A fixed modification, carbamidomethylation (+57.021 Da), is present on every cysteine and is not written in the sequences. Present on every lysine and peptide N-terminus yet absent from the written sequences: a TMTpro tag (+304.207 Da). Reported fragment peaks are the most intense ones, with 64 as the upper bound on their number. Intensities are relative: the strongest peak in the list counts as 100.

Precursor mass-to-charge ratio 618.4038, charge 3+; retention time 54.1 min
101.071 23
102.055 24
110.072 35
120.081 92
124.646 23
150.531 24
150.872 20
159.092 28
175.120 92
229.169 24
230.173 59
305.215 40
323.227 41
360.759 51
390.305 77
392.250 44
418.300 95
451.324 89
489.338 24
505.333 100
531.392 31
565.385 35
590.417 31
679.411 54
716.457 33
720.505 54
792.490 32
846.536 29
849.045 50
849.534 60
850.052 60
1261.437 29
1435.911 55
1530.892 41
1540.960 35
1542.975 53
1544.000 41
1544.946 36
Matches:
* IFGGLILDIKR	toss-up
* LFGGLILDIKR	toss-up
I/L variants: identical fragment masses.
Observed mass: 1852.190 Da
Assignments (first sequence):
* 120.08 = immonium F
* 175.12 = y1
* 305.22 = whole tag
* 360.76 = y3^2+
* 390.31 = a1
* 418.30 = b1
* 679.41 = b4
* 720.51 = y3
* 792.49 = b5
* 1435.91 = y10

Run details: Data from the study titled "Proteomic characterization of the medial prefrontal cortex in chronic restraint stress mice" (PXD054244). Source species: Mus musculus. Conditions of this sample: material: medial prefrontal cortex. The proteins underwent trypsin digestion. The instrument used was Orbitrap Fusion Lumos.